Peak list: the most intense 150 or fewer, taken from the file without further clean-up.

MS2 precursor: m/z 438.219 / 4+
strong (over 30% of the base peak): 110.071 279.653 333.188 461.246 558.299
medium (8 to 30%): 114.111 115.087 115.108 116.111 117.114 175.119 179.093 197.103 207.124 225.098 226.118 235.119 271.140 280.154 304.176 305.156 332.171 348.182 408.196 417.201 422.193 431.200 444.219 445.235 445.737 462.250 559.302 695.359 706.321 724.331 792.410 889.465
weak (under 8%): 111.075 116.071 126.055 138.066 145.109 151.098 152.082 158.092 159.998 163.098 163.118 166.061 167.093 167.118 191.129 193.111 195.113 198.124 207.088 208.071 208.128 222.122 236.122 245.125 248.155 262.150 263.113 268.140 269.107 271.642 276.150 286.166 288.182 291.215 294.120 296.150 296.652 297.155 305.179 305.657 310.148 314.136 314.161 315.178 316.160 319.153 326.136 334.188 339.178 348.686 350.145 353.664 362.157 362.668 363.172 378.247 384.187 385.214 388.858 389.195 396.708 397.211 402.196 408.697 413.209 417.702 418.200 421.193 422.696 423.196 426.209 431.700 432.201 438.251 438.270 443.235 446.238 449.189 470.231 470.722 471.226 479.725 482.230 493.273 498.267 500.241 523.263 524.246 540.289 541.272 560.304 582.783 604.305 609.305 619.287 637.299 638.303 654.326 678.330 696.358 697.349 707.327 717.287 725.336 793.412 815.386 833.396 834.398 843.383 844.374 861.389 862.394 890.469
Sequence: (+144.10)-MHSHSHPPHPQASR (99%)
Theoretical neutral mass: 1748.8399 Da; Matched intensity: 81%; Bond coverage: 13 of 13; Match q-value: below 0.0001
Explained peaks: 110.071 (imm. H), 111.075 (imm. H isotope), 114.111 (reporter ion), 115.108 (reporter ion), 116.111 (reporter ion), 117.114 (reporter ion), 145.109 (cleaved tag), 158.092 (y1-NH3), 167.118 (int. PP-CO), 175.119 (y1), 195.113 (int. PP), 197.103 (int. HS-CO), 198.124 (int. PQ-CO), 207.088 (int. HS-H2O), 207.124 (int. HP-CO), 208.128 (int. HP-CO isotope), 222.122 (y4-H2O^2+), 225.098 (int. HS), 226.118 (int. PQ), 235.119 (int. HP), 236.122 (int. HP isotope), 245.125 (y2-NH3), 248.155 (a1), 262.150 (y2), 271.140 (y5-NH3^2+), 271.642 (y5-NH3^2+ isotope), 276.150 (b1), 279.653 (y5^2+), 280.154 (y5^2+ isotope), 297.155 (int. PQA), 310.148 (b4-H2O^2+), 315.178 (y3-H2O), 316.160 (y3-NH3), 319.153 (b4^2+), 332.171 (int. HPP), 333.188 (y3), 334.188 (y3 isotope), 339.178 (y6-H2O^2+), 348.182 (y6^2+), 348.686 (y6^2+ isotope), 353.664 (b5-H2O^2+), 362.157 (int. HSH), 362.668 (b5^2+), 363.172 (b5^2+ isotope), 384.187 (int. PQAS), 385.214 (a2), 396.708 (y7^2+), 397.211 (y7^2+ isotope), 413.209 (b2), 422.193 (b6-H2O^2+), 422.696 (b6-H2O^2+ isotope), 423.196 (b6-H2O^2+ 2nd isotope), 431.200 (b6^2+), 431.700 (b6^2+ isotope), 432.201 (b6^2+ 2nd isotope), 443.235 (y4-H2O), 444.219 (y4-NH3), 445.235 (y8^2+), 445.737 (y8^2+ isotope), 446.238 (y8^2+ 2nd isotope), 449.189 (int. HSHS), 461.246 (y4), 462.250 (y4 isotope), 470.722 (b7-H2O^2+), 471.226 (b7-H2O^2+ isotope), 479.725 (b7^2+), 482.230 (b3-H2O), 500.241 (b3), 540.289 (y5-H2O), 541.272 (y5-NH3), 558.299 (y5), 559.302 (y5 isotope), 560.304 (y5 2nd isotope), 609.305 (a4), 619.287 (b4-H2O), 637.299 (b4), 638.303 (b4 isotope), 678.330 (y6-NH3), 695.359 (y6), 696.358 (y6 isotope), 706.321 (b5-H2O), 707.327 (b5-H2O isotope), 724.331 (b5), 725.336 (b5 isotope), 792.410 (y7), 793.412 (y7 isotope), 833.396 (a6), 834.398 (a6 isotope), 843.383 (b6-H2O), 861.389 (b6), 862.394 (b6 isotope), 889.465 (y8), 890.469 (y8 isotope)

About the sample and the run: Organism of origin: Mus musculus. Experimental condition: material: sperm; itraq mix: Cmtm4 knockout and wild type. The enzyme used for digestion was trypsin. Analysis was carried out on Q Exactive.